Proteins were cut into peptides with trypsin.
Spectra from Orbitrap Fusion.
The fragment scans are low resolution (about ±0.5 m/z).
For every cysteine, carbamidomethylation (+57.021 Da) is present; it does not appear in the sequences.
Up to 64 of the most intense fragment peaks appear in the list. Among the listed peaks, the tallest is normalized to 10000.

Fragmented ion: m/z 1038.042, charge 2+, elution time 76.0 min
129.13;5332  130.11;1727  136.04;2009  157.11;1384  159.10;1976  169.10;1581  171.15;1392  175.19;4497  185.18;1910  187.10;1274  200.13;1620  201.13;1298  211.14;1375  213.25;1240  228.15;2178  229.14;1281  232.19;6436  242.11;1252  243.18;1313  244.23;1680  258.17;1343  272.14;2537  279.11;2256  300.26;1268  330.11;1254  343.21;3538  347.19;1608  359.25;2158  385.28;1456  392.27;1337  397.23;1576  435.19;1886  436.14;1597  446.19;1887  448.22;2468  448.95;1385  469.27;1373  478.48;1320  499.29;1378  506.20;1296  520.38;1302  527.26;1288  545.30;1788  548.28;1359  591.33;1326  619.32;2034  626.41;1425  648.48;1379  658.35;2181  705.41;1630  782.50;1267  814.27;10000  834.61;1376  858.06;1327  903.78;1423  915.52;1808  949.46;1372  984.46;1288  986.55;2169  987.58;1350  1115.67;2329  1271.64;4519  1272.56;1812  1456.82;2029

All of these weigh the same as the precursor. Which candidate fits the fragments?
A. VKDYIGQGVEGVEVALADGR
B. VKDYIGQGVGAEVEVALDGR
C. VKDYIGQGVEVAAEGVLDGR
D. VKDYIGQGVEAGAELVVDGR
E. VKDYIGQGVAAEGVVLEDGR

Answer: D

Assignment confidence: 0.99
Peaks accounted for:
175.19  y1
232.19  y2
347.19  y3
446.19  y4
545.30  y5
915.52  y9
986.55  y10
1115.67  y11
1271.64  y13
1456.82  y15
228.15  b2
343.21  b3
506.20  b4
619.32  b5
157.11  y1-H2O
330.11  y3-NH3
527.26  y5-H2O
211.14  b2-NH3
200.13  a2
591.33  a5
648.48  a6
658.35  y6 or b6-H2O
136.04  imm. Y
987.58  y10 iso1
1272.56  y13 iso1